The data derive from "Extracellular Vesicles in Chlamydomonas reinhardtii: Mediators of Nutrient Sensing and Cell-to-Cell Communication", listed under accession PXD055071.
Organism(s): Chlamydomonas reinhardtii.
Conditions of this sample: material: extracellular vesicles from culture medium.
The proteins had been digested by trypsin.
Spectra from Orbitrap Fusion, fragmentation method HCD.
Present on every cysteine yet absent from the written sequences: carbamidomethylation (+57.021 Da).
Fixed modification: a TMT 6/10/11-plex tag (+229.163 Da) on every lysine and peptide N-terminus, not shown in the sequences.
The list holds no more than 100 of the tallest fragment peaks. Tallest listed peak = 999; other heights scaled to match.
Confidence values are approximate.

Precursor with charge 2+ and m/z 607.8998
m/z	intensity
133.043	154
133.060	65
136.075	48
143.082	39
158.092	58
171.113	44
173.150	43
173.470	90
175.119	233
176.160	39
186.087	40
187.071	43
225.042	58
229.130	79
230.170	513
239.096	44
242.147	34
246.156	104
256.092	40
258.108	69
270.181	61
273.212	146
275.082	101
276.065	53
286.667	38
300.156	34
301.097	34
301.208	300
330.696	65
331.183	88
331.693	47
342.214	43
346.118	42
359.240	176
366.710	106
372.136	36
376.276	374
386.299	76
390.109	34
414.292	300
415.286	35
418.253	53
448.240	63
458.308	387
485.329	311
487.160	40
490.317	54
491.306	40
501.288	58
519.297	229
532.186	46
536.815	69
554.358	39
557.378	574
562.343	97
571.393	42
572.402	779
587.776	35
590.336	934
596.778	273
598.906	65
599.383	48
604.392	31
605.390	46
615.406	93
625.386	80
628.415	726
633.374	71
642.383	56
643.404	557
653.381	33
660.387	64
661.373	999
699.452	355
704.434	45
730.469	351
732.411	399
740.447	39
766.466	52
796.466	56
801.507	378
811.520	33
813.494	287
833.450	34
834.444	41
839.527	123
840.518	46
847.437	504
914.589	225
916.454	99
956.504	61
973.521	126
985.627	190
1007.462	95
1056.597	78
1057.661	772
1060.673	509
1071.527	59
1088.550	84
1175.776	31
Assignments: 376.276 = y(1)+ +K, 572.402 = y(3)+ +PV, 730.469 = y(5)+ +SA, 801.507 = y(6)+ +A, 914.589 = y(7)+ +L, 301.208 = b(1)+ +A, 414.292 = b(2)+ +L, 485.329 = b(3)+ +A, 643.404 = b(5)+ +SA, 740.447 = b(6)+ +P, 839.527 = b(7)+ +V, 554.358 = b(4)-H2O+, 625.386 = b(5)-H2O+, 273.212 = a(1)+, 386.299 = a(2)+, 615.406 = a(5)+, 811.520 = a(7)+, 599.383 = precursor-NH3++, 230.170 = cleaved tag
ID: ALASAPVK [high]
Mods: only the fixed ones; Monoisotopic mass: 1213.7800 Da; Mass error: +4.1 ppm; Intensity explained: 30%; Bond coverage: 6 of 7; Measured neutral mass: 1213.785 Da